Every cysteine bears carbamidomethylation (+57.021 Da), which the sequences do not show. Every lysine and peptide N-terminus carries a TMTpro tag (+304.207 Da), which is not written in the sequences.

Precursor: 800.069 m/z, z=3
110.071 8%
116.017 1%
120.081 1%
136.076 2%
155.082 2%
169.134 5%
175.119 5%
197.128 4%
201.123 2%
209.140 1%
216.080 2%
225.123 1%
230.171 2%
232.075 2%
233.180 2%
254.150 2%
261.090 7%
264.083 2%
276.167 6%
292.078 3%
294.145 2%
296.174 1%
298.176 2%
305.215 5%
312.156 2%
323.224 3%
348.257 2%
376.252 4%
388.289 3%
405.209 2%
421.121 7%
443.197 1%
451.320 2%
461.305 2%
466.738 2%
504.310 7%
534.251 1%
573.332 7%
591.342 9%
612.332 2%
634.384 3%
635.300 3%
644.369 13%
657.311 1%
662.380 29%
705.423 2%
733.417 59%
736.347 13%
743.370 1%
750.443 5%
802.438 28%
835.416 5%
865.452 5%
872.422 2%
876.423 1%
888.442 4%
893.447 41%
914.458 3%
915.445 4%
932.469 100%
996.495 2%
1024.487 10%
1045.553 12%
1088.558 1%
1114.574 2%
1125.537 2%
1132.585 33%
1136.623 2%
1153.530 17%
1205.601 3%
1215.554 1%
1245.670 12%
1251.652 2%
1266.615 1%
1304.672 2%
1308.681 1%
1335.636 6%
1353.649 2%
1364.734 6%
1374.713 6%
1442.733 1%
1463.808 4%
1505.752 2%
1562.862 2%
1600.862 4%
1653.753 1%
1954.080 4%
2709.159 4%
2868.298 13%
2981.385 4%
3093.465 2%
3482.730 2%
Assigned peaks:
169.134	int PV-CO
175.119	y1
197.128	int PV
201.123	int IS
232.075	int AC
261.090	int ME
264.083	int CM-CO
276.167	y2
292.078	int CM
298.176	int SLP
305.215	tag ion
348.257	a1
376.252	b1
405.209	y3
421.121	int CME
466.738	y8^2
504.310	b2
534.251	y4
573.332	b3-H2O
591.342	b3
634.384	a4
635.300	y5
644.369	b4-H2O
657.311	int PVTTEE
662.380	b4
705.423	a5
733.417	b5
736.347	y6
835.416	y7
865.452	a6
876.423	b6-NH3
893.447	b6
914.458	y8-H2O
915.445	y8-NH3
932.469	y8
996.495	a7
1024.487	b7
1045.553	y9
1114.574	y10-H2O
1125.537	a8
1132.585	y10
1153.530	b8
1245.670	y11
1266.615	b9
1335.636	b10-H2O
1353.649	b10
1374.713	y12
1505.752	y13
Likeliest peptide: AQSAACMEISLPVTTEETR 0.99
PTMs: only the fixed ones; Molecular formula: C93[13C]7H169N25[15N]2O36S2; Intensity explained: 77%; Backbone bonds with an ion: 18 of 18; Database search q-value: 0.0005; Source protein: Syntaxin binding protein 5L (Stxbp5l, D3ZU84); Location: 790-808; Measured neutral mass: 2397.185 Da

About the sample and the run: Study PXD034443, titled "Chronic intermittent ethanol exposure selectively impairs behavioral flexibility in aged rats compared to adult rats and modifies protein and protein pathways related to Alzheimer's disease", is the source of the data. The sample under study is from Rattus norvegicus. Protein cleavage by trypsin. Spectra from Q Exactive HF.